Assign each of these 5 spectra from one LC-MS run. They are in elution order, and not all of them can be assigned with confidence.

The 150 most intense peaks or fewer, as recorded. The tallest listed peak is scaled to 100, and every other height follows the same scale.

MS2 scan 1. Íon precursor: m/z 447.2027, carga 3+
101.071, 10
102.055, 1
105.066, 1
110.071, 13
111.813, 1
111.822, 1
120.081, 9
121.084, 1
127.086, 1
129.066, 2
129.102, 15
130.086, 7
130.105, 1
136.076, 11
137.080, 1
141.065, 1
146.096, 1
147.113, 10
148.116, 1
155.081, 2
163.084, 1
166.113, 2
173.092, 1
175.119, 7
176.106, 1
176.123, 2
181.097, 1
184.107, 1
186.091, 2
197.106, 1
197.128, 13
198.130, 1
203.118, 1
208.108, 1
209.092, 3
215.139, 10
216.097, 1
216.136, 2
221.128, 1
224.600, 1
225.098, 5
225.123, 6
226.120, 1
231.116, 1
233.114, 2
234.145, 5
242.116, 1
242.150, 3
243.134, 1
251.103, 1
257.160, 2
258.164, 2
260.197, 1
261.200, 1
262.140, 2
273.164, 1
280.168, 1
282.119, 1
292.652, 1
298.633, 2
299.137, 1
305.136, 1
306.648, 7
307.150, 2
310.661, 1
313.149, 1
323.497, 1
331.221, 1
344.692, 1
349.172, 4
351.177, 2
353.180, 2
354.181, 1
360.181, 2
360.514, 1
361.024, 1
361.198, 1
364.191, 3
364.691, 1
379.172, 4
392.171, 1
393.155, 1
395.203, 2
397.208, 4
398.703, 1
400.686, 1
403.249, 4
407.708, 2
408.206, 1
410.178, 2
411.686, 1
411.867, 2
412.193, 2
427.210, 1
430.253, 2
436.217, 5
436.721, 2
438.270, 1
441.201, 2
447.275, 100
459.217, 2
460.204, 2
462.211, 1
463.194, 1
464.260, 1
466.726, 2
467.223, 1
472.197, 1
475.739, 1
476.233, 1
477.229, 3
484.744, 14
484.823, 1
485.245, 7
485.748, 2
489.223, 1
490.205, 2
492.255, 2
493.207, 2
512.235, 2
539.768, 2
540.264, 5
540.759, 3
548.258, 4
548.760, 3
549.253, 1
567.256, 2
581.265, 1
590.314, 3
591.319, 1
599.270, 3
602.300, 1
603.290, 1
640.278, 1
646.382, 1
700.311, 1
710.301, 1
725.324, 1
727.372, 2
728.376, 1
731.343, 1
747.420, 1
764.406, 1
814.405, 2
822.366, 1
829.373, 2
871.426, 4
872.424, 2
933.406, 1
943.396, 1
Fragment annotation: y1-H2O at 129.10 | immonium H at 110.07 | immonium Y at 136.08 | immonium Q at 101.07 | y1 at 147.11 | immonium F at 120.08 | y1-NH3 at 130.09 | y2 at 234.15 | b2 at 225.10 | y3 at 397.21 | y5 at 599.27 | b4 at 410.18 | y7-H2O at 829.37 | y4 at 512.24 | precursor-H2O^3+ at 441.20 | y2-H2O at 216.14 | b9^2+ at 472.20 | b9-H2O^2+ at 463.19 | y6 at 700.31 | b4-H2O at 392.17 | y10-H2O^2+ at 549.25 | b9 at 943.40 | y1 isotope at 148.12 | y1-H2O isotope at 130.11 | b4-NH3 at 393.16 | immonium Y isotope at 137.08 | a2 at 197.11 | immonium F isotope at 121.08 | b6 at 640.28
What it could be: {"HSQGT[Dehydrated]FTSDYSK": "65%", "HSQGTFT[Dehydrated]SDYSK": "20%"}
Positional isomers that this scan does not fully resolve.
Observed mass: 1338.586 Da

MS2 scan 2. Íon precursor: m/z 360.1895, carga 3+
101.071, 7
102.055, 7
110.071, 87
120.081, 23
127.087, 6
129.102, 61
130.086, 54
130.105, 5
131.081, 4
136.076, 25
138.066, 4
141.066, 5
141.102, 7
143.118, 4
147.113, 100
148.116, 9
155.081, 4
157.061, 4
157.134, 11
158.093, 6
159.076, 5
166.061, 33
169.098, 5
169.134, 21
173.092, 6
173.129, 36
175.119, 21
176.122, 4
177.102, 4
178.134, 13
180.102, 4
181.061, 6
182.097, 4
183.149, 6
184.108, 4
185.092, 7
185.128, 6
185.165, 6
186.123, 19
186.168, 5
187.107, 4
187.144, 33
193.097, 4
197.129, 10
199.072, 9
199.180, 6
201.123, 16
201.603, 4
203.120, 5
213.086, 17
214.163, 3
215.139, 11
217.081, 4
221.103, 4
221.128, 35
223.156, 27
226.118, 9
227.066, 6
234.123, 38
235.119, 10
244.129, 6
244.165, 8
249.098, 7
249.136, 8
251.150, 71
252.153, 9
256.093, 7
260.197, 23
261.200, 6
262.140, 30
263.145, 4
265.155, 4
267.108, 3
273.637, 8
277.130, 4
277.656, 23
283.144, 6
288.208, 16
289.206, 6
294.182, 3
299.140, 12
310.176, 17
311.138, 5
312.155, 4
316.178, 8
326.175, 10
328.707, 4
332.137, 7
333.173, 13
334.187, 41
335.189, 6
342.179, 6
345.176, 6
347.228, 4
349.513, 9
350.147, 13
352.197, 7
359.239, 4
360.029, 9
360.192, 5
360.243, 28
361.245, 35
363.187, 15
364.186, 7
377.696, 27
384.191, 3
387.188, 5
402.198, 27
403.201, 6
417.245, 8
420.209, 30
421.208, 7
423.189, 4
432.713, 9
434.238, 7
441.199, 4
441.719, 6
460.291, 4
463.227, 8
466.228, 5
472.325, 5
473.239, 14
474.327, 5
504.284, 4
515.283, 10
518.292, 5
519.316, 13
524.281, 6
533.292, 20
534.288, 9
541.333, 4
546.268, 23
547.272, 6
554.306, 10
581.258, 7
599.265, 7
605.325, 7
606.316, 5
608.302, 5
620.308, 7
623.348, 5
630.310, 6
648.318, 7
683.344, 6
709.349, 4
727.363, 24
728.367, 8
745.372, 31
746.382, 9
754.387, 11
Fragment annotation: y1 at 147.11 | immonium H at 110.07 | y1-H2O at 129.10 | y1-NH3 at 130.09 | b3-H2O at 334.19 | a2 at 187.14 | y4 at 420.21 | y2 at 262.14 | y4-H2O at 402.20 | y7 at 727.36 | b5 at 546.27 | y5 at 533.29 | y3 at 363.19 | b2 at 215.14 | b2-H2O at 197.13 | y5-H2O at 515.28 | y8^2+ at 432.71 | y1 isotope at 148.12 | b5^2+ at 273.64 | y7 isotope at 728.37 | internal-HPD[Dehydrated] at 332.14 | y4 isotope at 421.21 | b3 at 352.20 | y7^2+ at 364.19 | internal-PD[Dehydrated]LGTD at 581.26 | y2-H2O at 244.13 | b3-H2O isotope at 335.19 | b5 isotope at 547.27 | y6 at 630.31 | y3-H2O^2+ at 173.09 | y4-H2O isotope at 403.20 | y3-H2O at 345.18 | internal-LGTD at 387.19 | internal-PD[Dehydrated]LGT at 466.23 | y1-H2O isotope at 130.11 | y7-H2O at 709.35 | y4-H2O^2+ at 201.60 | y2 isotope at 263.15 | y3^2+ at 182.10
What it could be: {"TLHPD[Dehydrated]LGTDK": "50%", "T[Dehydrated]LHPDLGTDK": "30%"}
Positional isomers that this scan does not fully resolve.
Observed mass: 1077.547 Da

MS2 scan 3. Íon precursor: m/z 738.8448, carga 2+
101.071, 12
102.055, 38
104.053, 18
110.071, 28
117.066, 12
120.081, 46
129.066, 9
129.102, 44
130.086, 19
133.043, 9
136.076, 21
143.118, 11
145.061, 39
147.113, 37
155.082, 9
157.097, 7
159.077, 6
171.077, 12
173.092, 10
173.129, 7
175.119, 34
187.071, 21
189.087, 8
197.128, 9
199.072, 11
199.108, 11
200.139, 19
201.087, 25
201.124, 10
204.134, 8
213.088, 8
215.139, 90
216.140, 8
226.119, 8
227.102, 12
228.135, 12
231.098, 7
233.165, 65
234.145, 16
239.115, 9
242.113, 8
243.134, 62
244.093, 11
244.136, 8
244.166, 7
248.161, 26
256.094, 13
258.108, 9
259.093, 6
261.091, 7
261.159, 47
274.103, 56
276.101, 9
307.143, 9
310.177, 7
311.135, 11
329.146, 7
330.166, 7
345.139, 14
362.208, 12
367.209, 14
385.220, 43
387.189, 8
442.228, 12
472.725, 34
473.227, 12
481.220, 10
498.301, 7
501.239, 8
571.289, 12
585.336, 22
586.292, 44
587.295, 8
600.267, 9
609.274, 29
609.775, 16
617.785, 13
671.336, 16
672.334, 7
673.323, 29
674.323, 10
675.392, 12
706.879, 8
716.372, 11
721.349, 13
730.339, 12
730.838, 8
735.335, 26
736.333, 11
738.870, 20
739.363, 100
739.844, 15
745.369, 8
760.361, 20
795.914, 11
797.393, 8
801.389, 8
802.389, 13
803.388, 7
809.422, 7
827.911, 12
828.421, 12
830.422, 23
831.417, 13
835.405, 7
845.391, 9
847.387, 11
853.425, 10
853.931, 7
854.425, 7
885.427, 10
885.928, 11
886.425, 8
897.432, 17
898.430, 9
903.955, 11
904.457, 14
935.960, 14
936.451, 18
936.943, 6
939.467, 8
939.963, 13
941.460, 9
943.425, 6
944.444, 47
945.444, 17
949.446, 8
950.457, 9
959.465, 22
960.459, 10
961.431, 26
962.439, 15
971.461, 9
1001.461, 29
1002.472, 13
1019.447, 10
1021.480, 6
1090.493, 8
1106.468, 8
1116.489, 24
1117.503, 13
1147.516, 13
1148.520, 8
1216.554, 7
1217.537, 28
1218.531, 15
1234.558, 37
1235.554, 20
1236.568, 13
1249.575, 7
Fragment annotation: a2 at 215.14 | b2 at 243.13 | internal-ESG at 274.10 | y1-H2O at 129.10 | y3 at 385.22 | immonium E at 102.06 | y1 at 147.11 | y11 at 1234.56 | y11-NH3^2+ at 609.27 | y11-NH3 at 1217.54 | immonium H at 110.07 | y2 at 248.16 | y7 at 830.42 | y8 at 959.47 | y5 at 585.34 | y11 isotope at 1235.55 | y1-NH3 at 130.09 | immonium M at 104.05 | y11-NH3^2+ isotope at 609.78 | y11-NH3 isotope at 1218.53 | y3-H2O at 367.21 | y11 2nd isotope at 1236.57 | internal-ESG-H2O at 256.09 | y11^2+ at 617.79 | y10 at 1147.52 | precursor-NH3^2+ at 730.34 | y6 at 716.37 | y8-H2O at 941.46 | internal-SGM at 276.10 | y9 at 1090.49 | precursor-NH3^2+ isotope at 730.84 | y10 isotope at 1148.52 | b2 isotope at 244.14 | a2 isotope at 216.14 | b4 at 387.19 | b3 at 330.17 | y4 at 498.30 | y11-H2O at 1216.55
What it could be: {"LESGMQ[Deamidated]NMSIHTK": "95%"}
Calculated mass: 1475.6749 Da | Cleavages seen: 11 of 12 | Observed mass: 1475.675 Da

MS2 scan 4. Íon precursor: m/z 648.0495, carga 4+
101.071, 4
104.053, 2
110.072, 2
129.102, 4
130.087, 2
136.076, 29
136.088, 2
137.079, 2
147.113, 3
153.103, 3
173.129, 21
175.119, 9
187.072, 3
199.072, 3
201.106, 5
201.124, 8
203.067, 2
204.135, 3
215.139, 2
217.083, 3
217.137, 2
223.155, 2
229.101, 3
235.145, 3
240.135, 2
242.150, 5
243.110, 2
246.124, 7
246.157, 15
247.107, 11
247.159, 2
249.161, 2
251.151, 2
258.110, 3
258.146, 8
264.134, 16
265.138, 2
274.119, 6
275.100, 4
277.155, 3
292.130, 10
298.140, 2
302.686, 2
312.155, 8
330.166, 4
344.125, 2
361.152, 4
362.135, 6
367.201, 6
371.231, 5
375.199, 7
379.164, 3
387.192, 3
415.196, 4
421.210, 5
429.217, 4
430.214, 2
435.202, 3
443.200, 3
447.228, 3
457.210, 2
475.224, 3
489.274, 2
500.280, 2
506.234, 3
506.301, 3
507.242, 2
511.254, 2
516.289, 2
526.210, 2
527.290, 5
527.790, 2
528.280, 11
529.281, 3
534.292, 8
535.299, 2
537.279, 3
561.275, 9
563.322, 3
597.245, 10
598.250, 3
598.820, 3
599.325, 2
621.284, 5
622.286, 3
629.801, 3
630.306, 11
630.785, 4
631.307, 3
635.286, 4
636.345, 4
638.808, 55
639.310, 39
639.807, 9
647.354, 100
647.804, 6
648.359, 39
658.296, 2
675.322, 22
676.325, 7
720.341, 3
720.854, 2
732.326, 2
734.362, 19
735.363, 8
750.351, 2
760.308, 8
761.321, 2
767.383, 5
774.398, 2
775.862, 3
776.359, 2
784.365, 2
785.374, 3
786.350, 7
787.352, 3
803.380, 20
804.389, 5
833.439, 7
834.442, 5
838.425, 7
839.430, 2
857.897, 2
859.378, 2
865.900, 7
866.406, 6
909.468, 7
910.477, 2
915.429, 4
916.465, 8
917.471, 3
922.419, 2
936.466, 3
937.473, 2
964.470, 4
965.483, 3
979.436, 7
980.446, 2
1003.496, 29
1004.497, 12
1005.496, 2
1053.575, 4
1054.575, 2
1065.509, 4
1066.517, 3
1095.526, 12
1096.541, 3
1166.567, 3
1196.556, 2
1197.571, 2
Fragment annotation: immonium Y at 136.08 | b5 at 597.25 | b6 at 760.31 | y2-H2O at 258.15 | y14^2+ at 865.90 | y14^2+ isotope at 866.41 | y15^2+ at 915.43 | immonium Q at 101.07 | y1-H2O at 129.10 | y1 at 147.11 | b5 isotope at 598.25 | y12^2+ at 720.34 | y13-NH3^2+ at 775.86 | y3-NH3 at 387.19 | b7 at 859.38 | immonium H at 110.07 | b4 at 526.21 | b2 at 251.15 | y7 at 774.40 | y1-NH3 at 130.09 | y13-NH3^2+ isotope at 776.36 | immonium Y isotope at 137.08 | y13^2+ at 784.37 | a2 at 223.16
What it could be: {"HIDC[Carbamidomethyl]AYVYQNEH[Carbamidomethyl]EVGEAIQEK": "30%"}
Observed mass: 2588.169 Da

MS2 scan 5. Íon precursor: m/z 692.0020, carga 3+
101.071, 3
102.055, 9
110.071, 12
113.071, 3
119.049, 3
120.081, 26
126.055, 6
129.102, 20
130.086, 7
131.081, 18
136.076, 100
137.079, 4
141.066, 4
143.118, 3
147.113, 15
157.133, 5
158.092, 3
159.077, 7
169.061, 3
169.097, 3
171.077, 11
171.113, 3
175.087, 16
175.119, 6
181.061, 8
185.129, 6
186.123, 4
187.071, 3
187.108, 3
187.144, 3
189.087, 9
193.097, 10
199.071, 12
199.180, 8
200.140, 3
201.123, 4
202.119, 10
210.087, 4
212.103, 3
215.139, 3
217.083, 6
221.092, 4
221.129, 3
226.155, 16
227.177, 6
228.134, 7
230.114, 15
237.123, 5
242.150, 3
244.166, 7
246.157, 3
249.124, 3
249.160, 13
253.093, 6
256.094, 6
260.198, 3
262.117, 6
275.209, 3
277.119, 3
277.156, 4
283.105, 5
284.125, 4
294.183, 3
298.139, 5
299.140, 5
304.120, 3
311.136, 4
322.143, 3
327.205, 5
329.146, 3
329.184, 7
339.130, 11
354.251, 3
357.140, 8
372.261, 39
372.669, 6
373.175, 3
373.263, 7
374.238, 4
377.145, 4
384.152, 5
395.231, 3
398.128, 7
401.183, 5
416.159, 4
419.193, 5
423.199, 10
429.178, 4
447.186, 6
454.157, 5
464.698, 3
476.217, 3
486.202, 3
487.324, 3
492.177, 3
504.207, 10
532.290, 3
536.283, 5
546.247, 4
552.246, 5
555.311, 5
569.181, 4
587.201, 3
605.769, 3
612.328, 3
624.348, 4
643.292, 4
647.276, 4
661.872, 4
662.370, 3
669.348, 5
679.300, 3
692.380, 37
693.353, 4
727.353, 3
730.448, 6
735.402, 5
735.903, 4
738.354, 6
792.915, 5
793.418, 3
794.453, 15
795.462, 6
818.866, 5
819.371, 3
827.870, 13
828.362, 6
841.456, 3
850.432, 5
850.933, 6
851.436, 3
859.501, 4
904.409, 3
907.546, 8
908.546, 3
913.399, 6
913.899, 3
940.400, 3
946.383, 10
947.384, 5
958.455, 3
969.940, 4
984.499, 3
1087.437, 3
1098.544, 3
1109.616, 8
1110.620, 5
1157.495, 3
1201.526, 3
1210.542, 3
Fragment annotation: y3 at 372.26 | immonium F at 120.08 | y1-H2O at 129.10 | y1 at 147.11 | y7 at 794.45 | immonium H at 110.07 | b2-H2O at 199.07 | internal-GLHD at 423.20 | a2 at 189.09 | a1 at 102.06 | y8 at 907.55 | b4-H2O at 357.14 | y9 at 1109.62 | y1-NH3 at 130.09 | y3 isotope at 373.26 | y7 isotope at 795.46 | b2 at 217.08 | b3-H2O at 256.09 | y14^2+ isotope at 850.93 | y12^2+ at 735.40 | y14^2+ at 850.43 | y9 isotope at 1110.62 | y13^2+ at 792.92 | y9^2+ at 555.31 | y5 at 624.35 | y11^2+ at 661.87 | internal-DFN at 377.15 | y12^2+ isotope at 735.90 | y8 isotope at 908.55 | y2 at 275.21 | internal-DDFN at 492.18 | b6-H2O at 587.20 | y14^2+ 2nd isotope at 851.44 | y13^2+ isotope at 793.42 | y3-H2O at 354.25 | internal-DFNV at 476.22 | y11^2+ isotope at 662.37
What it could be: {"ESGTDDFNVW[Oxidation]IGLHDPKK": "90%"}
Calculated mass: 2072.9803 Da | Cleavages seen: 12 of 17 | Observed mass: 2072.984 Da

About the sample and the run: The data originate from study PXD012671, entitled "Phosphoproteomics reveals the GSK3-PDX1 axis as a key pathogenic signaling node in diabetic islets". Organisms in this study: Homo sapiens and Mus musculus. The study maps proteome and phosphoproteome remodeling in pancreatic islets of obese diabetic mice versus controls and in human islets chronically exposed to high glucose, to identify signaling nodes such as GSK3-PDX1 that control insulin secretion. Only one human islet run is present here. Recorded for this sample: material: pancreatic islets. Digestion enzyme: trypsin. Fragmentation by HCD; spectra measured on Q Exactive.